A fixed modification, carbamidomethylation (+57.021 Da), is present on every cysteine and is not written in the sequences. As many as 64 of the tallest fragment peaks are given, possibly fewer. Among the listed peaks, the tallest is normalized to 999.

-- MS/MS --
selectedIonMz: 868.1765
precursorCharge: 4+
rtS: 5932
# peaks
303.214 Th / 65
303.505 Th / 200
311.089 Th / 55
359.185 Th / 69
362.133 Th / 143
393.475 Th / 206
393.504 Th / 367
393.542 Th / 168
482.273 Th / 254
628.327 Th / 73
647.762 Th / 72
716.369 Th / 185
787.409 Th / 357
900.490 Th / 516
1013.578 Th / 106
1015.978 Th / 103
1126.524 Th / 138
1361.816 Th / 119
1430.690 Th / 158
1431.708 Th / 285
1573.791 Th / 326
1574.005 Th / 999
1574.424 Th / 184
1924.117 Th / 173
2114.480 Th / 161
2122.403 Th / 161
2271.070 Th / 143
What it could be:
1) ESYADLVTEVDKAVENYICQEILASFPTHK | 60%
Observed mass: 3468.677 Da
Peak assignments:
| m/z | ion |
|---|---|
| 900.490 | y8 |
| 787.409 | y7 |
| 482.273 | y4 |
| 716.369 | y6 |
| 1430.690 | y12 |
| 362.133 | b3-H2O |
| 1013.578 | y9 |

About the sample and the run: Source species: Schistosoma mansoni. The sample: material: esophageal fragment; time: adult, 45 days after mouse infection. The protein sample was treated with trypsin for digestion.